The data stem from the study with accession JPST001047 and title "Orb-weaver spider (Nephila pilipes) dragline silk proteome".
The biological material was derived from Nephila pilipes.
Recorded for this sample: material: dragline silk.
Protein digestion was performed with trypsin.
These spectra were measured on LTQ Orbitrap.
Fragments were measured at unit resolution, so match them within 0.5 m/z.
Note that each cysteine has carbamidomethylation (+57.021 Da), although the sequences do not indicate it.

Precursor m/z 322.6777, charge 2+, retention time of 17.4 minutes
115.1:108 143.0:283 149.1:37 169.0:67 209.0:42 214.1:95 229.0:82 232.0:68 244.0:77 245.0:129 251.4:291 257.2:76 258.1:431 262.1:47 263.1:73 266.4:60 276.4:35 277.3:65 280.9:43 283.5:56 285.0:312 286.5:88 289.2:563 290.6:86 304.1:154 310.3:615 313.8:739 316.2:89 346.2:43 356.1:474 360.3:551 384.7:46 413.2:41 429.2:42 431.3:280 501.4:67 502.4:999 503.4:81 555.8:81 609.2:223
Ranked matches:
1. AAAAAGGR [99%]
Modifications: none; Chemical formula: C25H45N11O9; Intensity explained: 60%; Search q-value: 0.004; Peptide ends: one end was not made by the enzyme
Peaks accounted for:
115.1 108 a_2
143.0 283 b_2
149.1 37 unknown
169.0 67 unknown
209.0 42 unknown
214.1 95 b_3
229.0 82 unknown
232.0 68 y_2
244.0 77 unknown
245.0 129 unknown
251.4 291 unknown
257.2 76 a_4
258.1 431 unknown
262.1 47 unknown
263.1 73 unknown
266.4 60 unknown
276.4 35 unknown
277.3 65 unknown
280.9 43 unknown
283.5 56 unknown
285.0 312 b_4
286.5 88 unknown
289.2 563 y_3
290.6 86 unknown
304.1 154 unknown
310.3 615 unknown
313.8 739 precursor-18^2
316.2 89 unknown
346.2 43 unknown
356.1 474 b_5
360.3 551 y_4
384.7 46 unknown
413.2 41 b_6
429.2 42 unknown
431.3 280 y_5
501.4 67 unknown
502.4 999 y_6
503.4 81 y_6+i
555.8 81 unknown
609.2 223 unknown